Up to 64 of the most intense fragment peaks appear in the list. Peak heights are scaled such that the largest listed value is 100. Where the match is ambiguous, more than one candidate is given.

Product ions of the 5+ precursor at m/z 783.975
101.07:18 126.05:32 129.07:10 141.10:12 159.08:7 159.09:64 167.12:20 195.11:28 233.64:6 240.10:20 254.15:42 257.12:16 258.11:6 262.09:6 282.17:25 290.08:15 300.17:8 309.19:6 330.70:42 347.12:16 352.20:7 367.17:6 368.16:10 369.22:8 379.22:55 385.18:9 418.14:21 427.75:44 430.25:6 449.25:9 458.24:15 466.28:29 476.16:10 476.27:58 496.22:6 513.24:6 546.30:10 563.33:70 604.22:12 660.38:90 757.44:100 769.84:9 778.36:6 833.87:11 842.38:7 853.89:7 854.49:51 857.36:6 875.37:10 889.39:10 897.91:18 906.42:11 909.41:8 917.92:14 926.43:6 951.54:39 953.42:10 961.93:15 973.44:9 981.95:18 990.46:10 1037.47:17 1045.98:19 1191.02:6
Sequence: GTIWC[+57.0215]EQPAPSSSHQHQHQQQQQQQPPPPPPPPR
Estimated probability: 90%
Other candidates: none found
Modified residues: carbamidomethylation on C5
Formula: C169H251N55O52S
Backbone bonds with an ion: 12 of 33
Order taken from the database: G1-T2, I3-W4, C5-Q7, P8-H14, H16-Q25, P32-R34
Peaks accounted for: 757.44 (y7); 660.38 (y6); 563.33 (y5); 159.09 (W immonium); 476.27 (y9++); 379.22 (y7++); 854.49 (y8); 427.75 (y8++); 330.70 (y6++); 254.15 (b3-H2O); 951.54 (y9); 466.28 (y4); 195.11 (PP internal); 282.17 (y5++); 418.14 (C[+57.0215]EQ internal); 167.12 (PP-CO internal); 240.10 (EQ-H2O internal); 101.07 (Q immonium); 347.12 (WC[+57.0215] internal); 257.12 (QQ internal); 290.08 (C[+57.0215]E internal); 458.24 (b4); 604.22 (WC[+57.0215]EQ internal); 833.87 (b15++); 875.37 (b7); 476.16 (WC[+57.0215]E internal); 546.30 (y5-NH3); 769.84 (b14++); 449.25 (y4-NH3); 385.18 (QQQ internal); 300.17 (IW internal); 369.22 (y3); 352.20 (y3-NH3); 159.08 (b2); 258.11 (EQ internal); 262.09 (C[+57.0215]E-CO internal); 233.64 (y4++); 430.25 (a4); 496.22 (PSSSH internal); 857.36 (b7-H2O); 513.24 (QQQQ internal)

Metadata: Sample from Mus musculus. Experimental condition: material: testis. Proteolysis was carried out with trypsin. Measured on LTQ Orbitrap Velos.